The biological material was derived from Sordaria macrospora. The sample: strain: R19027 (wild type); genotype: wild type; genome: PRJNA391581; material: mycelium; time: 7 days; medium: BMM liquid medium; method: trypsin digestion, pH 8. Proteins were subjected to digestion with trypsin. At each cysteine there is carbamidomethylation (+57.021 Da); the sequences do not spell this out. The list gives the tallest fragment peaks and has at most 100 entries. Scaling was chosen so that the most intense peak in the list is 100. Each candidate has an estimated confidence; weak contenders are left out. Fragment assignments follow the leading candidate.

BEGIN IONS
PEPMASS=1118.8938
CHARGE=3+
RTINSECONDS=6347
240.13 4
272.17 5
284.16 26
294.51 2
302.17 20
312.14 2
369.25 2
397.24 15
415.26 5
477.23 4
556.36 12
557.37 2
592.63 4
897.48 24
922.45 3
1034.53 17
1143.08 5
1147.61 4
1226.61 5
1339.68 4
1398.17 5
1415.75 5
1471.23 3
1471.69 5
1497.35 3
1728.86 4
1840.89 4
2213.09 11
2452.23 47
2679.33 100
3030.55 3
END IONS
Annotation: y(2) = 272.17 | b(3)-H2O = 284.16 | b(3) = 302.17 | b(4)-H2O = 397.24 | b(4) = 415.26 | int. TLFD = 477.23 | y(5) = 556.36 | y(8) = 897.48 | y(9) = 1034.53 | y(22)^2 = 1226.61 | y(24)^2 = 1339.68 | y(19) = 2213.09 | y(22) = 2452.23
Top candidate: SLTLFDPEPAAWADLSAQFFLHPEDVGKPR
Estimated confidence: fairly high, 90%
PTMs: none
Molecular formula: C156H228N38O45
Calculated mass: 3353.6721 Da
Precursor error: -3.7 ppm
Backbone bonds with an ion: 9 of 29
Precursor neutral mass: 3353.660 Da
Residues the ladder does not order: S1-T3, F5-D6, P7-E8, P9-A11, W12-L21, P23-D25, V26-K28, P29-R30